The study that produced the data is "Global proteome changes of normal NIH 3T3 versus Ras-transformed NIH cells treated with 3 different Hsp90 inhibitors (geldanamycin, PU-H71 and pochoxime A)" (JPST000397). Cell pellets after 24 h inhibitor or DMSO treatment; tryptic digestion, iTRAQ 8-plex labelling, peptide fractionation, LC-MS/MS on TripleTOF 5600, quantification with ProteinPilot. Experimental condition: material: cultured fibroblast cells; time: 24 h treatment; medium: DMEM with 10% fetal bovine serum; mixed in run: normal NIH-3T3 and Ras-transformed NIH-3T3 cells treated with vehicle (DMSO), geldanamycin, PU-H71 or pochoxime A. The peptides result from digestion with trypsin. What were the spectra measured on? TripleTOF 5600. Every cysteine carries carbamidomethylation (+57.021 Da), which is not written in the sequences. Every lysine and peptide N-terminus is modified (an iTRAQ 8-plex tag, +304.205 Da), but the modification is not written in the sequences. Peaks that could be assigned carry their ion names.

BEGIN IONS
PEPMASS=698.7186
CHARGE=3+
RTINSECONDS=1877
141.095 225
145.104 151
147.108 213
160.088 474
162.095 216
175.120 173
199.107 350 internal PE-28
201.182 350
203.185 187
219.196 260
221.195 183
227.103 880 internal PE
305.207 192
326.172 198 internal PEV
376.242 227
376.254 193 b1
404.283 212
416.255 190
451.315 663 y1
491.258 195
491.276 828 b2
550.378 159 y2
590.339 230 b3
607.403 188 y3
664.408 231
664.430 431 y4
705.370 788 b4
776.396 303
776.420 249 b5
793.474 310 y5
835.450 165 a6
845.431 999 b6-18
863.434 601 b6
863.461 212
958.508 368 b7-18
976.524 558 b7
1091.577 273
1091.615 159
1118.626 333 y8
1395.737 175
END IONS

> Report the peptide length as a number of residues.
15 residues long.

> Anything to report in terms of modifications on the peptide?
No.

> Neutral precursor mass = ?
2093.134 Da [(m/z − 1.00728) × 3].

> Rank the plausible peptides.
ADVDASLPEVEGGVK
P(correct): 99%
Other contenders: none found